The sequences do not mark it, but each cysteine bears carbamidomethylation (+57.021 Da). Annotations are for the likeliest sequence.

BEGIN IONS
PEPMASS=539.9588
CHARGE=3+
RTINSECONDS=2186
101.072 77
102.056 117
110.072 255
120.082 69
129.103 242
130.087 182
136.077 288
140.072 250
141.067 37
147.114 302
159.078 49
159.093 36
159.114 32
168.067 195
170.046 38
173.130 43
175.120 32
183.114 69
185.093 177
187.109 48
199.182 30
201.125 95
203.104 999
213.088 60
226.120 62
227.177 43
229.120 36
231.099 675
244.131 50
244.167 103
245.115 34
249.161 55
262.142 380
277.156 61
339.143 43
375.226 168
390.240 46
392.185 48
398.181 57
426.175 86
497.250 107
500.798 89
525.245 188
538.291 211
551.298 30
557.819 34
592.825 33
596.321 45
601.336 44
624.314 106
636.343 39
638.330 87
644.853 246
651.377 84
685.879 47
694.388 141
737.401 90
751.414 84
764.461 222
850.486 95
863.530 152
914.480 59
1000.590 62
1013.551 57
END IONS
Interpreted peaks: y1 (147.114), y2 (262.142), y3 (375.226), y4 (538.291), y5 (651.377), y6 (764.461), y7 (863.530), y8 (1000.590), y8++ (500.798), y9++ (557.819), y10++ (601.336), y11++ (644.853), y12++ (694.388), b2 (231.099), y1-H2O (129.103), y1-NH3 (130.087), y2-H2O (244.131), y2-NH3 (245.115), y10-NH3++ (592.825), y11-NH3++ (636.343), y12-NH3++ (685.879), b2-H2O (213.088), a2 (203.104), int VS-CO (159.114), int VS (187.109), int LI-CO (199.182), int EV-CO (201.125), int LI (227.177), int EV (229.120), int IY-CO (249.161), int IY (277.156), int SNH (339.143), int LIY (390.240), int YLD (392.185), int SSNH (426.175), Imm-E (102.056), Imm-H (110.072), Imm-Y (136.077)
First choice: TEVSSNHVLIYLDK
Reliability: 0.99
Modifications: none; Molecular formula: C72H116N18O24; Bond coverage: 12 of 13; Protein match: Alpha-2-macroglobulin (A2M, P01023); Location: 1408-1421; Measured neutral mass: 1616.855 Da; Residues whose order the peaks leave open: T1-E2

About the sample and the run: The study covers Homo sapiens and Mycobacterium tuberculosis H37Rv. Recorded for this sample: material: exhaled breath condensate; extract: total protein, trypsin digest. Proteins were digested with trypsin. Mass spectrometer: Q Exactive HF-X.